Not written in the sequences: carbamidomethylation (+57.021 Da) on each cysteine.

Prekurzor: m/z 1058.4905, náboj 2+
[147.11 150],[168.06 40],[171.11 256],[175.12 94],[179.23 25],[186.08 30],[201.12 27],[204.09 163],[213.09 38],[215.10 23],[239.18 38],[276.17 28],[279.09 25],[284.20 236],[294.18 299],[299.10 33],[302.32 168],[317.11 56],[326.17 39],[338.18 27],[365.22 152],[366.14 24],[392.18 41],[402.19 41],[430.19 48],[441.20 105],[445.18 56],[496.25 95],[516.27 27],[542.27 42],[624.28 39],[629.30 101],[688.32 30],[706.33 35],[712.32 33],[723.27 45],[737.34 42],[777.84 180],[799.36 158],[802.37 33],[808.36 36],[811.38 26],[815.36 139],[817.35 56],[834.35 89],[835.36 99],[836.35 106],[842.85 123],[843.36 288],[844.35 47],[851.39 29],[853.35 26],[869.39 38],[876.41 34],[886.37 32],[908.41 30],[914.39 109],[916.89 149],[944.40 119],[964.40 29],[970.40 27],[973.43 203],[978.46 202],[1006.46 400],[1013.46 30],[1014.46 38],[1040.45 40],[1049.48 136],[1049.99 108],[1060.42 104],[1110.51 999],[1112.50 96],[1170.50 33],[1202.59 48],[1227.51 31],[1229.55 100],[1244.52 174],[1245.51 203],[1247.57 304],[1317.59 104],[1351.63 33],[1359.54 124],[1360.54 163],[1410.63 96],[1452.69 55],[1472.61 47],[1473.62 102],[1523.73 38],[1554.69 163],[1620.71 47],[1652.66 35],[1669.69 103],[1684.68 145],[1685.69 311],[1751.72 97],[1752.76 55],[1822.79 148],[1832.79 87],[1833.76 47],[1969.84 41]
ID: AVLYDGSYHPVDSSEMAFK, probability 99%
Mods: none; Elemental formula: C95H138N22O31S; Calculated mass: 2114.9619 Da; Neutral mass: 2114.966 Da; Residues the ladder does not order: A1-V2, G6-S7, S14-E15
Annotation:
mz,ion
147.11,y1
171.11,b2
215.10,int(VD)
276.17,y2-H2O
279.09,int(YD)
284.20,b3
294.18,y2
365.22,y3
392.18,int(LYD)
445.18,int(GSYH)
496.25,y4
624.28,y11++
688.32,b7-H2O
706.33,b7
712.32,y6
737.34,b14-H2O++
777.84,y14++
799.36,y7
835.36,y15++
851.39,b8-H2O
869.39,b8
914.39,y8
916.89,y16++
973.43,y17++
978.46,a9
1006.46,b9
1013.46,y9
1014.46,y18-NH3++
1049.48,parent-H2O++
1049.99,parent-NH3++
1110.51,y10
1202.59,b11
1229.55,y11-H2O
1247.57,y11
1317.59,b12
1410.63,y12
1554.69,y14
1620.71,b15
1652.66,y15-NH3
1669.69,y15
1751.72,b16
1822.79,b17
1832.79,y16
1969.84,b18

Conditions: The proteins underwent trypsin digestion.